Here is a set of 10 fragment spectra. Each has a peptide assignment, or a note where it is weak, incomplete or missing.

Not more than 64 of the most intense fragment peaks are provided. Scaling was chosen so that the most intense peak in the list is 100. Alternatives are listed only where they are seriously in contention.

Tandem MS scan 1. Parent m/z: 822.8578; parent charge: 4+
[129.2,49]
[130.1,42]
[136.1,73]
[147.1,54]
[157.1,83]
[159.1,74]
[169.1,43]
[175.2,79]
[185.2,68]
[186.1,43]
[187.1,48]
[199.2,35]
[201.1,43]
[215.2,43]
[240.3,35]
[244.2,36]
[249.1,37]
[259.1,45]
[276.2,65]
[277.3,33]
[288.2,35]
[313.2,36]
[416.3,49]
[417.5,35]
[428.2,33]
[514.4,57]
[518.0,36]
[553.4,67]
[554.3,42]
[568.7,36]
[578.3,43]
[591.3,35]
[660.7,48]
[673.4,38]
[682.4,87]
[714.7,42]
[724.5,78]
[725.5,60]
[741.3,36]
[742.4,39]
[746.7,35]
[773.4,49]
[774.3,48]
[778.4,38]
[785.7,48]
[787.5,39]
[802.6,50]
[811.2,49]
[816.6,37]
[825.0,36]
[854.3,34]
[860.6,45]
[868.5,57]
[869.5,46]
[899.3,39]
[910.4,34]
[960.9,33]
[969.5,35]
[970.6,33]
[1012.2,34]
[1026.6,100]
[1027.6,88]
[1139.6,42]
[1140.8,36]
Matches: unidentified
Observed mass: 3287.402 Da

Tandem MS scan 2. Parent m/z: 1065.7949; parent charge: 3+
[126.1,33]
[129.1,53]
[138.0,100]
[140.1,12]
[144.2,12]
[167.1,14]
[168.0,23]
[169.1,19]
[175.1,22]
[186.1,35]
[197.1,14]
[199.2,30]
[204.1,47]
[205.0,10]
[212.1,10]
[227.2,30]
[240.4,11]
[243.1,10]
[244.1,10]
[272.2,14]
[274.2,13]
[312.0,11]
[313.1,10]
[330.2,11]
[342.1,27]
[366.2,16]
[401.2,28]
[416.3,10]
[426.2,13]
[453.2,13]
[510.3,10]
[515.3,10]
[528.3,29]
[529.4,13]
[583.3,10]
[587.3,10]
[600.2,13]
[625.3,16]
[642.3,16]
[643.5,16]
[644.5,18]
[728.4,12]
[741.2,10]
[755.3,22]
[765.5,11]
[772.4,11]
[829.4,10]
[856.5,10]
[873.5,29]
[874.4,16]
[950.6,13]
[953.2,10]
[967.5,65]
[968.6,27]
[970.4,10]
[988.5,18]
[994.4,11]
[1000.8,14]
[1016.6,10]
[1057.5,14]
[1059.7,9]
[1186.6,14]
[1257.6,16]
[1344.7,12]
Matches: {"VPEDGENLIESEKPNTSAES(+79.97)DTEQNPER as its M+1 isotope": "high"}
Calculated monoisotopic mass: 3193.3572 Da
Cleavages seen: 10 of 27
Observed mass: 3194.363 Da (M+1 peak)
Peak annotations:
175.1  y_1
197.1  b_2
401.2  y_3
515.3  y_4
625.3  y_5-18
741.2  b_7
755.3  y_6-17
772.4  y_6
829.4  y_14^2
856.5  y_7-17
873.5  y_7
874.4  y_7+i
967.5  b_9
968.6  b_9+i
988.5  y_8
1057.5  y_9-98
1059.7  prec-18^3
1186.6  y_10-98
1257.6  y_11-98

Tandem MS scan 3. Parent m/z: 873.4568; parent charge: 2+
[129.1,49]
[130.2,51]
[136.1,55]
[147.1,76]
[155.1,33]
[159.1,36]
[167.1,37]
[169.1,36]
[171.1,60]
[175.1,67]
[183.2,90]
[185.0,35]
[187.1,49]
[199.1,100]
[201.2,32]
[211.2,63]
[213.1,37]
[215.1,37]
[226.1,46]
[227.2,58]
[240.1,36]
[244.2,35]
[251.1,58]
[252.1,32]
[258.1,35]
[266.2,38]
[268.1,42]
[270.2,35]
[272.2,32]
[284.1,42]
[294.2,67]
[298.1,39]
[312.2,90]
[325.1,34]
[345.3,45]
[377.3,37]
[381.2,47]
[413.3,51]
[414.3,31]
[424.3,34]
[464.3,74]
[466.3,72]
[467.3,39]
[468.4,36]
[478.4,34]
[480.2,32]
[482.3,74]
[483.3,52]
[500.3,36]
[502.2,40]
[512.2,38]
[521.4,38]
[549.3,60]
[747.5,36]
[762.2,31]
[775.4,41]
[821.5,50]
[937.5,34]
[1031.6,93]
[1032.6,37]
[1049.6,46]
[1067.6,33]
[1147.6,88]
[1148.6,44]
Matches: {"TPITSVPLGPLASS(+79.97)PTK": "high"}
Calculated monoisotopic mass: 1744.9012 Da
Cleavages seen: 8 of 16
Observed mass: 1744.899 Da
Peak annotations:
129.1  y_1-18
147.1  y_1
171.1  a_2
199.1  b_2
284.1  a_3
294.2  b_3-18
312.2  b_3
345.3  y_3
413.3  b_4
482.3  b_5-18
500.3  b_5
512.2  y_4
937.5  y_9
1049.6  y_11-98
1147.6  y_11 or b_12

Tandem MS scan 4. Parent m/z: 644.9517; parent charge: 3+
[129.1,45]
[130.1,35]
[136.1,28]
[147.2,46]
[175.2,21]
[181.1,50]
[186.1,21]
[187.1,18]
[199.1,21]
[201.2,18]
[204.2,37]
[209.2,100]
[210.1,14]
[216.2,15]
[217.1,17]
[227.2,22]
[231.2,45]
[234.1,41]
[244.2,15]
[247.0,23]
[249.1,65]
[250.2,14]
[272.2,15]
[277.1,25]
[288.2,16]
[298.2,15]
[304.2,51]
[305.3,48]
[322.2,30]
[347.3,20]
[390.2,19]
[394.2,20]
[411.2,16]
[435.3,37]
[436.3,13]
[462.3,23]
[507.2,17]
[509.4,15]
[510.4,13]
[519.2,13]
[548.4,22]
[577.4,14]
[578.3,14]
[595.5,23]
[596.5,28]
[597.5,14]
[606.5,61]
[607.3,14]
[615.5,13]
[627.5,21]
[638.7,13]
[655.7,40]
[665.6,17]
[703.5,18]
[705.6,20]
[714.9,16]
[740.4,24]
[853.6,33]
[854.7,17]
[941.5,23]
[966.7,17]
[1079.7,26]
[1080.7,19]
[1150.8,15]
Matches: {"EFMDTPGERS(+79.97)PSTLTGK": "moderate", "EFMDT(+79.97)PGERSPSTLTGK": "very low"}
Observed mass: 1931.833 Da
Peak annotations (first sequence):
129.1  y_1-18
147.2  y_1
204.2  y_2
249.1  a_2
277.1  b_2
288.2  y_3-17
390.2  b_3-18
519.2  y_5
606.5  y_6 or y_12-98^2
615.5  b_11-98^2
655.7  y_12^2
703.5  y_7
853.6  y_16-98^2

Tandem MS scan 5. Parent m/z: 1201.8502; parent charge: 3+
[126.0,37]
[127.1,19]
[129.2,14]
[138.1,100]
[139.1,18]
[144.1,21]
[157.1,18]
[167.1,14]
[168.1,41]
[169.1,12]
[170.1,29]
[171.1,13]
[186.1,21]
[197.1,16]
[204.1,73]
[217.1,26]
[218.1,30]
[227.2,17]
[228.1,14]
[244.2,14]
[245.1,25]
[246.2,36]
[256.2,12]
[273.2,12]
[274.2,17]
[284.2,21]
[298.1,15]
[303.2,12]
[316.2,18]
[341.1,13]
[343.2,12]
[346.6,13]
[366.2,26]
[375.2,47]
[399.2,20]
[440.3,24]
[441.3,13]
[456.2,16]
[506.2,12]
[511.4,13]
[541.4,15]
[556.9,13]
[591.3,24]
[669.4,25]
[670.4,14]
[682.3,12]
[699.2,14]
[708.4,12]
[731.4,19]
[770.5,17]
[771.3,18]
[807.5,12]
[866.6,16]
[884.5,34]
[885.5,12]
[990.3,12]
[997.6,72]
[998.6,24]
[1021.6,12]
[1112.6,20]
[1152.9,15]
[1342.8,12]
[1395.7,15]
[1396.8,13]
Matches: unidentified
Observed mass: 3602.529 Da

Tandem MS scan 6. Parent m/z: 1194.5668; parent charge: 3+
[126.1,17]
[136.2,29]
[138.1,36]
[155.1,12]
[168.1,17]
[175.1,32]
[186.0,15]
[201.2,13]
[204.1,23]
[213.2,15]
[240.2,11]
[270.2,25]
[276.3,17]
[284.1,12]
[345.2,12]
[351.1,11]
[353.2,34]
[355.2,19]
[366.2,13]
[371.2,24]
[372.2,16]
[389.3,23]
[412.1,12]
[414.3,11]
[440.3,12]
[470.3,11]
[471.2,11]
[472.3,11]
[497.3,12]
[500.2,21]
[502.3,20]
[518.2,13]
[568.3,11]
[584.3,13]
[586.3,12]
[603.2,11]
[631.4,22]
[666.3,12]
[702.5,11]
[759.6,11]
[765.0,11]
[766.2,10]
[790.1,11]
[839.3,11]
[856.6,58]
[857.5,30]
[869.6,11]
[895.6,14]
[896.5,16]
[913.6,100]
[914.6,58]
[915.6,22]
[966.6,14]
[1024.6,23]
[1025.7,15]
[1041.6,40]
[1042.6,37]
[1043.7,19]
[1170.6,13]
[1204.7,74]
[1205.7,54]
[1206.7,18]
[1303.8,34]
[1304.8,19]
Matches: no peptide assigned
Observed mass: 3580.679 Da

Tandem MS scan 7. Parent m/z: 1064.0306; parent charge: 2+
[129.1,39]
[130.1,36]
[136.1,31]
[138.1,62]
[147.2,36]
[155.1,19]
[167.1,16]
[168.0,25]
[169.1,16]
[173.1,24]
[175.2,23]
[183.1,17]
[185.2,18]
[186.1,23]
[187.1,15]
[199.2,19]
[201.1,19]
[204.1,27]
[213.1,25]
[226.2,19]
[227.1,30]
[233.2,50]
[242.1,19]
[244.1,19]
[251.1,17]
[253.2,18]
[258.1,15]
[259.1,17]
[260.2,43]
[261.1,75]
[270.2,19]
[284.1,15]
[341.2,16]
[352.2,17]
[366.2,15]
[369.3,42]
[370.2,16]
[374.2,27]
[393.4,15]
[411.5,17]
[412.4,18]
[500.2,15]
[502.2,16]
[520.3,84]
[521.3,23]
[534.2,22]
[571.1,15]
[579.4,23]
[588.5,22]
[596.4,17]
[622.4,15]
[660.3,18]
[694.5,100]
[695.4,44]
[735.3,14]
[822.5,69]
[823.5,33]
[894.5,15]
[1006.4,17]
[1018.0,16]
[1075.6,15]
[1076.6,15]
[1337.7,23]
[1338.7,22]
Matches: {"VIRPLDQPSSFDAT(+79.97)PYIK": "moderate", "VIRPLDQPSS(+79.97)FDATPYIK": "very low", "VIRPLDQPS(+79.97)SFDATPYIK": "very low"}
Observed mass: 2126.047 Da
Peak annotations (first sequence):
129.1  y_1-18
136.1  immonium Y
147.2  y_1
185.2  a_2
213.1  b_2
242.1  y_2-18
260.2  y_2
341.2  a_3
352.2  b_3-17
369.3  b_3
520.3  y_4
521.3  y_4+i
579.4  b_5
694.5  b_6
695.4  b_6+i
822.5  b_7
823.5  b_7+i
1075.6  b_10-18
1076.6  b_10-17
1337.7  b_12-18

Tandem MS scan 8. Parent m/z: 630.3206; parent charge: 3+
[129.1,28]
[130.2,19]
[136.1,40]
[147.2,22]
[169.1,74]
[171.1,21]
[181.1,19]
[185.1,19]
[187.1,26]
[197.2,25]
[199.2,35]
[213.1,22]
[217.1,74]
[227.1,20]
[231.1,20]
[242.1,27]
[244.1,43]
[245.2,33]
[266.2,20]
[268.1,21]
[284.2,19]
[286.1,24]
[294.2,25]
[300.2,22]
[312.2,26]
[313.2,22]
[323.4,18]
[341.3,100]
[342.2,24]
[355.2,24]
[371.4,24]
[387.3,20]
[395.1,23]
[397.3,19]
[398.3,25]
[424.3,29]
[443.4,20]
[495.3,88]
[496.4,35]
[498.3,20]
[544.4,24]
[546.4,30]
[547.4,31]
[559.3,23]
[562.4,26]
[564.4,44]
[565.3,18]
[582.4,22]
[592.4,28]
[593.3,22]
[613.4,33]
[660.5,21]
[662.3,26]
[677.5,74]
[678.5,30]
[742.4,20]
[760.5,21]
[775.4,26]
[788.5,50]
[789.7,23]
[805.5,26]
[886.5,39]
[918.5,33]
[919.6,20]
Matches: {"IMETSPTLLQIS(+79.97)PGPPK": "very high"}
Calculated monoisotopic mass: 1887.9417 Da
Cleavages seen: 9 of 16
Observed mass: 1887.940 Da
Peak annotations:
129.1  y_1-18
147.2  y_1
171.1  y_3^2
217.1  a_2
227.1  b_2-18 or y_2-17
244.1  y_2
341.3  y_3
398.3  y_4
495.3  y_5
496.4  y_5+i
562.4  b_5
564.4  y_6-98
662.3  y_6
677.5  y_7-98
678.5  y_7-98+i
760.5  b_7
775.4  y_7
805.5  y_8-98

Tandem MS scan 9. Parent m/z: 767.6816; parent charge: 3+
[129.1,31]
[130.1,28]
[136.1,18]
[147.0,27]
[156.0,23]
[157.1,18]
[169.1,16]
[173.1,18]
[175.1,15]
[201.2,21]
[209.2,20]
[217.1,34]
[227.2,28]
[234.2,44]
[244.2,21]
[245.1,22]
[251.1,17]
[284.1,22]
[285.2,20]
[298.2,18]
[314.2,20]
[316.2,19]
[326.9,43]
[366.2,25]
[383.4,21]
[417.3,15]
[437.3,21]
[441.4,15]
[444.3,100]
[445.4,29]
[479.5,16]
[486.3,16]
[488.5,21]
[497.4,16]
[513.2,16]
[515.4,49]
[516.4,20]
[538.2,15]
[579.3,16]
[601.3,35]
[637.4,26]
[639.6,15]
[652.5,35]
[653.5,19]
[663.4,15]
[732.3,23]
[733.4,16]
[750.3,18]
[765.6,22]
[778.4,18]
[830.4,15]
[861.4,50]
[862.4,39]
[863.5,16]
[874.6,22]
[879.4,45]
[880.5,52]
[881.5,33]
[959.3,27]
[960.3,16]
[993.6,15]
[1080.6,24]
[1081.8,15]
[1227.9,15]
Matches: {"ES(+79.97)PAHDMEPFSIDLHAPLSK": "high", "ESPAHDMEPFS(+79.97)IDLHAPLSK": "very low"}
Calculated monoisotopic mass: 2300.0184 Da
Cleavages seen: 10 of 19
Observed mass: 2300.023 Da
Peak annotations (first sequence):
129.1  y_1-18
147.0  y_1
217.1  y_2-17
234.2  y_2
326.9  y_6^2
366.2  a_3
383.4  y_7^2
444.3  y_4
445.4  y_4+i
497.4  y_5-18 or y_9^2
515.4  y_5
516.4  y_5+i
652.5  y_6
653.5  y_6+i
750.3  b_7-98
765.6  y_7
830.4  b_7-18
879.4  b_8-98
880.5  y_8
881.5  y_8+i
959.3  b_8-18
960.3  b_8-18+i
993.6  y_9
1080.6  y_10
1081.8  y_10+i
1227.9  y_11

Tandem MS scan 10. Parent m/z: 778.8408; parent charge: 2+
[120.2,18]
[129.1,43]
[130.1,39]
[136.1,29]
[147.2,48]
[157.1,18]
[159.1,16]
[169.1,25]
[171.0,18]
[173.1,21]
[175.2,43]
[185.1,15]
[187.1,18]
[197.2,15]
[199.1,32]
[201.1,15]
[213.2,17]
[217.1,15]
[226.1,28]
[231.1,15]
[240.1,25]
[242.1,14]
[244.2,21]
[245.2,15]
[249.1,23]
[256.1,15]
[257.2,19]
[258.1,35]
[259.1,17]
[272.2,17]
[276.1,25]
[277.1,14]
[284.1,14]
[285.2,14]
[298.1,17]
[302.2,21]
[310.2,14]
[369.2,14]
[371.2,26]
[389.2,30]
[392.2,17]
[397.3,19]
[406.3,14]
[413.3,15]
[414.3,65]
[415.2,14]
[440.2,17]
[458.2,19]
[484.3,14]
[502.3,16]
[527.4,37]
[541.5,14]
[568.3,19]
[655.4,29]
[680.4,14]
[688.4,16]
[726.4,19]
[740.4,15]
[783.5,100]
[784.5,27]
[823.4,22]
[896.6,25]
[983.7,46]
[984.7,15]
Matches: {"S(+79.97)SSCESLGAQLPAAR": "low", "SS(+79.97)SCESLGAQLPAAR": "very low", "SSS(+79.97)CESLGAQLPAAR": "very low"}
Observed mass: 1555.667 Da
Peak annotations (first sequence):
157.1  b_2-98
175.2  y_1
244.2  b_3-98
397.3  y_4-17
414.3  y_4
415.2  y_4+i
527.4  y_5
655.4  y_6
726.4  y_7
783.5  y_8
784.5  y_8+i
896.6  y_9
983.7  y_10
984.7  y_10+i

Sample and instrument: The analysed material came from Mus musculus. Instrument = Orbitrap Fusion Lumos. Fragment tolerance: 0.5 m/z.